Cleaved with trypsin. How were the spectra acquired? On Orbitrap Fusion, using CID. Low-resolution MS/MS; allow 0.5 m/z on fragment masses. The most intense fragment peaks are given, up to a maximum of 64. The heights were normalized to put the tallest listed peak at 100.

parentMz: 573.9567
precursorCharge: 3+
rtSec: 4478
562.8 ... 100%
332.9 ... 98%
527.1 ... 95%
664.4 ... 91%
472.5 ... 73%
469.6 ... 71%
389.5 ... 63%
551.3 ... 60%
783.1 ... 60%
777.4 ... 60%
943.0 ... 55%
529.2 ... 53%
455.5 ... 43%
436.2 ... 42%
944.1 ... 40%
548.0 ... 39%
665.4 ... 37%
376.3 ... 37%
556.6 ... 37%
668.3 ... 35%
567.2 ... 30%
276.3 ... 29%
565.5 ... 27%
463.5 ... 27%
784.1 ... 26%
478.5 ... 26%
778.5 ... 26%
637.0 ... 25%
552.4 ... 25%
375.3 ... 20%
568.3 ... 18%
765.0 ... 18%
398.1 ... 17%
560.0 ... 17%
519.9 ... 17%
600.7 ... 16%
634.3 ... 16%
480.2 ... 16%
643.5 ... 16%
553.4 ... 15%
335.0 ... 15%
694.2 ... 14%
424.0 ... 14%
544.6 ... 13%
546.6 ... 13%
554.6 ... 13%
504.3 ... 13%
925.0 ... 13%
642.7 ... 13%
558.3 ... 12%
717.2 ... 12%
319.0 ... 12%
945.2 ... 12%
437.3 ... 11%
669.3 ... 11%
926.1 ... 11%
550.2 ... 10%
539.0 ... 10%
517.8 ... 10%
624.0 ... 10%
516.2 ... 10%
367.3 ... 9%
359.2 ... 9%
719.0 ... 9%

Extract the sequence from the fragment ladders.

Precursor m/z 573.9567, charge 3+, neutral mass 1718.848 Da.

The y series goes from the C-terminus, and its starting value is water plus a proton (19.018):
y2 335.0: +316.0 = perhaps C(+57.02) + R (order unknown)
y3 436.2: +101.2 = T
y4 567.2: +131.0 = M
y5 668.3: +101.1 = T
y6 783.1: +114.8 = D
Spacing between the final y ion and MH+: 936.8 = an open gap

b series read N-terminus first; origin at a proton (1.007):
b1 367.3: +366.3 = H with the terminal +229.16
b2 480.2: +112.9 = L/I
b3 551.3: +71.1 = A
b4 664.4: +113.1 = L/I
b5 777.4: +113.0 = L/I

The complement of y 783.1 lies 160.4 from b 777.4: C(+57.02)

What the steps support is (+229.16)-HLALLC(+57.02)DTMT[gap 316.0]; they leave the rest open. I and L are not distinguished.

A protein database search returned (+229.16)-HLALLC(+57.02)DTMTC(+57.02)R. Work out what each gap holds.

C(+57.02)R accounts for the 316.0 gap (calc. 316.132).
The peptide's calculated mass is 1718.847 Da.

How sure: 0.99
What each peak is: b3 2+ at 276.3, b4 2+ at 332.9, y2 at 335.0, b1 at 367.3, b5 2+ at 389.5, y3 at 436.2, y3 isotope at 437.3, b6 2+ at 469.6, y7 2+ at 472.5, b2 at 480.2, b7 2+ at 527.1, y8 2+ at 529.2, y4-NH3 at 550.2, b3 at 551.3, b3 isotope at 552.4, y4 at 567.2, b9 2+ at 642.7, b4 at 664.4, b4 isotope at 665.4, y5 at 668.3, y5 isotope at 669.3, b5 at 777.4, b5 isotope at 778.5, y6 at 783.1, y6 isotope at 784.1